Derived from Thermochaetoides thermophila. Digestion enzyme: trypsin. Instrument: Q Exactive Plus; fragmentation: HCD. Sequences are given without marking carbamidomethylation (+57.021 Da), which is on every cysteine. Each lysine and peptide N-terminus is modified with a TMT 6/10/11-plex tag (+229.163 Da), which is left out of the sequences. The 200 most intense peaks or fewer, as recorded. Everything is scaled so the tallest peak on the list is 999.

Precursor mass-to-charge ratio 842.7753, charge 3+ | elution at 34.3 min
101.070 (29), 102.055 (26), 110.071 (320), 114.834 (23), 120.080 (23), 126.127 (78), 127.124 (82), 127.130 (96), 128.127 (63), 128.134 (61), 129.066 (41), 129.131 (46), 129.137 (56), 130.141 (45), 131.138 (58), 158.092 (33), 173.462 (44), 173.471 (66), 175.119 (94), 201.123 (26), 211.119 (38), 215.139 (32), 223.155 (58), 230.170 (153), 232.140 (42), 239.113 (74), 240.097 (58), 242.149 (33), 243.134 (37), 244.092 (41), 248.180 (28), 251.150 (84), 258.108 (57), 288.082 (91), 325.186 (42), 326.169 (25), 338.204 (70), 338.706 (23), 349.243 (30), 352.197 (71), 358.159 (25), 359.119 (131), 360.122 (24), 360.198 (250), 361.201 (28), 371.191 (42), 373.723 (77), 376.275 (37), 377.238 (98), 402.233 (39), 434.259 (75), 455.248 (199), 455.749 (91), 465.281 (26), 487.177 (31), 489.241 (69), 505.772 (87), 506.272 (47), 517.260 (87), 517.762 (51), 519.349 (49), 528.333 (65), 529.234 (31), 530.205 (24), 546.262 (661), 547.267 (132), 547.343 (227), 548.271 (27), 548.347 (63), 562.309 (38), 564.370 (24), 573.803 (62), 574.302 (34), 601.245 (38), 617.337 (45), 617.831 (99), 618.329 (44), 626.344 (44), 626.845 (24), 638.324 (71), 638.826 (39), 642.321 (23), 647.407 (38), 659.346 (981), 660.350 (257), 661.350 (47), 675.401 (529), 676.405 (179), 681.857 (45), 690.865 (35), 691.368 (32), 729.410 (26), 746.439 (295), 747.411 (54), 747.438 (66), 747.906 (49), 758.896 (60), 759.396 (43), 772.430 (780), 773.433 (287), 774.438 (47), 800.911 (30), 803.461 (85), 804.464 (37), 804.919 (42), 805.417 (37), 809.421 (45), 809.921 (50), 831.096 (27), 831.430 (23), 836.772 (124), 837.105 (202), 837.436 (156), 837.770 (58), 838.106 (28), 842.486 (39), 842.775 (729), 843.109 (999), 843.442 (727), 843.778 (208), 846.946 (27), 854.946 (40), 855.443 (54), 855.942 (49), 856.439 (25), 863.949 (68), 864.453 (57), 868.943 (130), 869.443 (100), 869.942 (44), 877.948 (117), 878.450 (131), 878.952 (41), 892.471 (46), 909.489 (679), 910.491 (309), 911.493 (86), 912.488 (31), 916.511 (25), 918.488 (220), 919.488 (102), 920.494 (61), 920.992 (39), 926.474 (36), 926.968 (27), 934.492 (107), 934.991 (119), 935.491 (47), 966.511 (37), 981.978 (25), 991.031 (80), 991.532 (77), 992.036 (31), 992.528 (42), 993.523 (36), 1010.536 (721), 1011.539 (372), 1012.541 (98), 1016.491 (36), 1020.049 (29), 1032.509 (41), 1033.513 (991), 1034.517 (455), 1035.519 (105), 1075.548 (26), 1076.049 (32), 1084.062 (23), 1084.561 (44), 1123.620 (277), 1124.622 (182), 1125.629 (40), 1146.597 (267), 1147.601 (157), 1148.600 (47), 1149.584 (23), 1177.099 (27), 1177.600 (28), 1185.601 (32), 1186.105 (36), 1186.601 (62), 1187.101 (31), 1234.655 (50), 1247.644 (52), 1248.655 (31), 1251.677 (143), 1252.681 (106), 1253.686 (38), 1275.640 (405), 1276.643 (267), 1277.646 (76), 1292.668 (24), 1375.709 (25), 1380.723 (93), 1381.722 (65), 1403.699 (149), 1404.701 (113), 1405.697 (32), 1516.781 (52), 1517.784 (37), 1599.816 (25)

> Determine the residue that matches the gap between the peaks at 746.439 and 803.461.
A residue mass of 57.021, that of glycine (G), matches the observed gap of 57.022.

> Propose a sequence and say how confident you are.
FGLQAGDDLEQLTHLLGEGAGR, 99%

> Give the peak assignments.
p^3 M+1	843.109
b8	1033.513
y7	659.346
y8	772.430
p^3	842.775
p^3 M+2	843.442
y10	1010.536
y9	909.489
y6	546.262
b4	675.401
b8 M+1	1034.517
b10	1275.640
y10 M+1	1011.539
H immonium	110.071
y9 M+1	910.491
b5	746.439
y8 M+1	773.433
y11	1123.620
b10 M+1	1276.643
b9	1146.597
y7 M+1	660.350
y4	360.198
b3	547.343
b7	918.488
p^3 M+3	843.778
p-18^3 M+1	837.105
y9^2	455.248
y11 M+1	1124.622
b4 M+1	676.405
b9 M+1	1147.601
p-18^3 M+2	837.436
tag ion	230.170
b11	1403.699
y12	1251.677
y6 M+1	547.267
int. AGDD	359.119
b14^2 M+1	878.450
b14-18^2	868.943
p-18^3	836.772
b15^2 M+1	934.991
b14^2	877.948
b11 M+1	1404.701
b15^2	934.492
y12 M+1	1252.681
b8 M+2	1035.519
b7 M+1	919.488
b14-18^2 M+1	869.443
y12-17^2	617.831
y10 M+2	1012.541
b1	377.238
reporter ion	127.130
y1	175.119
y13	1380.723
int. GDD	288.082
y9^2 M+1	455.749
y10^2	505.772
y9 M+2	911.493
b6	803.461
int. HL	251.150
reporter ion	127.124
b16^2	991.031
reporter ion	126.127
b16^2 M+1	991.532
b10 M+2	1277.646
b2	434.259
int. TH	239.113
int. LTH	352.197
y5	489.241
b5 M+1	747.438
y13 M+1	1381.722
b3 M+1	548.347
reporter ion	128.127
reporter ion	128.134
b7 M+2	920.494
reporter ion	131.138
p-18^3 M+3	837.770
int. EQ-18	240.097
int. HL-28	223.155
int. EQ	258.108
reporter ion	129.137
y14^2	747.411
a10	1247.644
b12	1516.781
y12-17	1234.655
a3	519.349
b15^2 M+2	935.491
y8 M+2	774.438
y10^2 M+1	506.272
b9 M+2	1148.600
y7 M+2	661.350
reporter ion	129.131
reporter ion	130.141
y13-18^2	681.857
y12-18^2	617.337
y12-17^2 M+1	618.329
b14-18^2 M+2	869.942
y12^2	626.344
b18^2 M+1	1084.561
int. LEQ	371.191
y15^2	804.919
y2	232.140
int. AGD	244.092
b14^2 M+2	878.952
int. AG	129.066
y11 M+2	1125.629
y12 M+2	1253.686
int. TH-28	211.119
y11^2	562.309
a4	647.407
int. LE	243.134
y15^2 M+1	805.417
b6 M+1	804.464
b12 M+1	1517.784
b8-17	1016.491
y13^2	690.865
int. LQ	242.149
y1-17	158.092
int. LT	215.139
y13^2 M+1	691.368
y21^2 M+1	1076.049
b11 M+2	1405.697
a10 M+1	1248.655
y6-17	529.234
b16^2 M+2	992.036
a1	349.243
Q immonium	101.070
y4 M+1	361.201
y6 M+2	548.271
y21^2	1075.548
b5-17	729.410
E immonium	102.055
int. LTHL	465.281
b13-18	1599.816
int. DLE	358.159
y19-17^2	981.978
a11	1375.709
int. AGDD M+1	360.122
y12^2 M+1	626.845
y7-17	642.321
F immonium	120.080
b18^2	1084.062

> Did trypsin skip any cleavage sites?
No missed cleavages.